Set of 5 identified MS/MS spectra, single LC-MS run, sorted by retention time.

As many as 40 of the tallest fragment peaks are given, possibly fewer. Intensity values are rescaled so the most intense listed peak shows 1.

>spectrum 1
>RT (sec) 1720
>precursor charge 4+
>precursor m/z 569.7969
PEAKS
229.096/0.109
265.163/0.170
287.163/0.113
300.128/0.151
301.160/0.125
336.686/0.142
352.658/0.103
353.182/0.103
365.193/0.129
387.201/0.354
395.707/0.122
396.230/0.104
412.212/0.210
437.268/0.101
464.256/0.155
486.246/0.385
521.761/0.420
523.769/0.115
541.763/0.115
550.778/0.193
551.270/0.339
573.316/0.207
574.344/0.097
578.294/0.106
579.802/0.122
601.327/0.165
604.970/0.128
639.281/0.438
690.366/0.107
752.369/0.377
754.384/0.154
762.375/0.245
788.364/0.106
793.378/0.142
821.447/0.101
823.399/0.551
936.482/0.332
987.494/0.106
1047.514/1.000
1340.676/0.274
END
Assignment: AHVVGHAAGGNAGLQLALDHPDR
Confidence: high, 90%
Next best: none
Calculated monoisotopic mass: 2275.1570 Da | Error: +0.7 ppm | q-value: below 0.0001 | Protein: Putative carbamate hydrolase RutD (rutD, B8H1Q3) | Taxon: Caulobacter vibrioides
Labelled peaks:
m/z 387.20: y3+
m/z 639.28: y5+
m/z 752.37: y6+
m/z 823.40: y7+
m/z 412.21: y7++
m/z 936.48: y8+
m/z 604.97: y18+++
m/z 464.26: b5+
m/z 601.33: b6+
m/z 301.16: b6++
m/z 336.69: b7++
m/z 486.25: b11++
m/z 521.76: b12++
m/z 1340.68: b15+
m/z 1047.51: y9-NH3+
m/z 523.77: y9-H2O++
m/z 541.76: b13-NH3++
m/z 754.38: b17-NH3++
m/z 300.13: int AGGN
m/z 365.19: int VGHA

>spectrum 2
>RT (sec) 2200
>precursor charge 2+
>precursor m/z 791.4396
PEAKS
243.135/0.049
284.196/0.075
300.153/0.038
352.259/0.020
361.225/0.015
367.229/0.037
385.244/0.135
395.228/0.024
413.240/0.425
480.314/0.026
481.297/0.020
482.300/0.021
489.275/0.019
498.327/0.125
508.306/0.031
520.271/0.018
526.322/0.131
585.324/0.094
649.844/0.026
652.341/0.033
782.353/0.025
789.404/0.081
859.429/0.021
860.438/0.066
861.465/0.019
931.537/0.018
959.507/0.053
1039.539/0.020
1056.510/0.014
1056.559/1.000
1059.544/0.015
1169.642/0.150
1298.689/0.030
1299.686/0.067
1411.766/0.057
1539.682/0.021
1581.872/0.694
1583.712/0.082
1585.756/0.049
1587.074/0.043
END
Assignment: GLIEIPVAHYQSVR
Confidence: very high, 99%
Next best: none
Calculated monoisotopic mass: 1580.8675 Da | Error: -1.8 ppm | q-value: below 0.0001 | Protein: FkbM methyltransferase family protein (CCNA_01165, A0A0H3C7G3) | Taxon: Caulobacter vibrioides
Labelled peaks:
m/z 489.28: y4+
m/z 652.34: y5+
m/z 789.40: y6+
m/z 860.44: y7+
m/z 959.51: y8+
m/z 1056.56: y9+
m/z 1169.64: y10+
m/z 585.32: y10++
m/z 1298.69: y11+
m/z 649.84: y11++
m/z 1411.77: y12+
m/z 284.20: b3+
m/z 413.24: b4+
m/z 526.32: b5+
m/z 1039.54: y9-NH3+
m/z 520.27: y9-NH3++
m/z 395.23: b4-H2O+
m/z 508.31: b5-H2O+
m/z 385.24: a4+
m/z 498.33: a5+
m/z 1581.87: precursor+
m/z 243.14: int IE

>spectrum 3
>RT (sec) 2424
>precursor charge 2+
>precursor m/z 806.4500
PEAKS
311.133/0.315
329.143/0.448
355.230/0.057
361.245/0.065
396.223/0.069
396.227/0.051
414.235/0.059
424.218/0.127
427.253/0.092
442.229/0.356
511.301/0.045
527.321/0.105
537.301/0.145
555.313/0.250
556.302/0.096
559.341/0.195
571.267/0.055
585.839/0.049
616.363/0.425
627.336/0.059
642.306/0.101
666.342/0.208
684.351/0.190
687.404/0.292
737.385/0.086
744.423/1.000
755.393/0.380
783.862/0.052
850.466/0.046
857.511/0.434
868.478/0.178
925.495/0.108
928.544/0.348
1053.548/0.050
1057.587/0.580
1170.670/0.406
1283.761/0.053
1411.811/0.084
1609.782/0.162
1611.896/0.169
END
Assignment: EAQILEALGAGPTTIK
Confidence: very high, 99%
Next best: none
Calculated monoisotopic mass: 1610.8879 Da | Error: -1.5 ppm | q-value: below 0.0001 | Protein: Hydroxyacylglutathione hydrolase (CCNA_00971, A0A0H3C530) | Taxon: Caulobacter vibrioides
Labelled peaks:
m/z 361.25: y3+
m/z 559.34: y5+
m/z 616.36: y6+
m/z 687.40: y7+
m/z 744.42: y8+
m/z 857.51: y9+
m/z 928.54: y10+
m/z 1057.59: y11+
m/z 1170.67: y12+
m/z 585.84: y12++
m/z 1283.76: y13+
m/z 1411.81: y14+
m/z 329.14: b3+
m/z 442.23: b4+
m/z 555.31: b5+
m/z 684.35: b6+
m/z 755.39: b7+
m/z 868.48: b8+
m/z 925.50: b9+
m/z 1053.55: b11+
m/z 311.13: b3-H2O+
m/z 424.22: b4-H2O+
m/z 537.30: b5-H2O+
m/z 666.34: b6-H2O+
m/z 737.39: b7-H2O+
m/z 850.47: b8-H2O+
m/z 414.24: a4+
m/z 527.32: a5+
m/z 1611.90: precursor+
m/z 427.25: int ILEA

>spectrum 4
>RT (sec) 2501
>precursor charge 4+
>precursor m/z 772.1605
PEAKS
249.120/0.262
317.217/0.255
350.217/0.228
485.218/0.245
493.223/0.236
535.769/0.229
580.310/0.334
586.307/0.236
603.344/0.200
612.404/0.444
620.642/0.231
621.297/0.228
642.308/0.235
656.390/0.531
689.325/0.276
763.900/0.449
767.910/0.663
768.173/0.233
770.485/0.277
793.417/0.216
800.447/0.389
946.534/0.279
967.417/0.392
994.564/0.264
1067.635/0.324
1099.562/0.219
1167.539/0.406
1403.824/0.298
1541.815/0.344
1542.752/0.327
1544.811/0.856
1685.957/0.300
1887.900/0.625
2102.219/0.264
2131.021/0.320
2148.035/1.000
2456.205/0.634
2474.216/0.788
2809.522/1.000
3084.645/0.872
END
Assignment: EFDDNKVHLSLTANPSHLEIVNPVVIGK
Confidence: high, 90%
Next best: none
Calculated monoisotopic mass: 3084.6244 Da | Error: -3.7 ppm | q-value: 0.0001 | Protein: 2-oxoglutarate dehydrogenase E1 component (sucA, A0A0H3C4B5) | Taxon: Caulobacter vibrioides
Labelled peaks:
m/z 317.22: y3+
m/z 612.40: y6+
m/z 1067.64: y10+
m/z 994.56: y19++
m/z 2809.52: y26+
m/z 493.22: b8++
m/z 2148.04: b19+
m/z 2474.22: b22+
m/z 967.42: b8-H2O+
m/z 1167.54: b10-H2O+
m/z 1887.90: b17-H2O+
m/z 2131.02: b19-NH3+
m/z 2456.21: b22-H2O+
m/z 249.12: a2+
m/z 767.91: precursor-NH3++++
m/z 350.22: int VHL

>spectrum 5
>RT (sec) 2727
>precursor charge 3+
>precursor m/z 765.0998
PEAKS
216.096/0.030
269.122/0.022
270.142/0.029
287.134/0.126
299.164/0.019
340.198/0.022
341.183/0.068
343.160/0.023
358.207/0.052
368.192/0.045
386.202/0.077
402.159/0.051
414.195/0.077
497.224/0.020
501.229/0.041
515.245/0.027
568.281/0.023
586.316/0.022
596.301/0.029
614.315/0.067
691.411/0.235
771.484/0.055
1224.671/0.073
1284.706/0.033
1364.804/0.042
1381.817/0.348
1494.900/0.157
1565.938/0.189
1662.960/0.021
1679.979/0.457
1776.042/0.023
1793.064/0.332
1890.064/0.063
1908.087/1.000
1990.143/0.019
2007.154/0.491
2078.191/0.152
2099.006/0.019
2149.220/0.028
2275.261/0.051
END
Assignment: GSAAVDLNAIPTIALDRVEVLR
Confidence: high, 90%
Next best: none
Calculated monoisotopic mass: 2292.2801 Da | Error: -1.1 ppm | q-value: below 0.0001 | Protein: TonB-dependent outer membrane receptor (CCNA_01738, A0A0H3C848) | Taxon: Caulobacter vibrioides
Labelled peaks:
m/z 771.48: y6+
m/z 1381.82: y12+
m/z 691.41: y12++
m/z 1494.90: y13+
m/z 1565.94: y14+
m/z 1679.98: y15+
m/z 1793.06: y16+
m/z 1908.09: y17+
m/z 2007.15: y18+
m/z 2078.19: y19+
m/z 2149.22: y20+
m/z 216.10: b3+
m/z 287.13: b4+
m/z 386.20: b5+
m/z 501.23: b6+
m/z 614.32: b7+
m/z 1662.96: y15-NH3+
m/z 1776.04: y16-NH3+
m/z 1890.06: y17-H2O+
m/z 1990.14: y18-NH3+
m/z 269.12: b4-H2O+
m/z 368.19: b5-H2O+
m/z 596.30: b7-H2O+
m/z 358.21: a5+
m/z 586.32: a7+
m/z 343.16: int DLN
m/z 414.20: int DLNA

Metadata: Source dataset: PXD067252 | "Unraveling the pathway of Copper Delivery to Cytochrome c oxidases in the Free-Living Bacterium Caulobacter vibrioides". Material from Caulobacter vibrioides NA1000 was analysed. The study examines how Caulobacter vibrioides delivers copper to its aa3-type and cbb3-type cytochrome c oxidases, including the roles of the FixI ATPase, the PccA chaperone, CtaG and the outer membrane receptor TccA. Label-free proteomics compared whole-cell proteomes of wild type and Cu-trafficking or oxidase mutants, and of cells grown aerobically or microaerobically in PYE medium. Digestion protease: trypsin. Analysis was carried out on timsTOF Pro.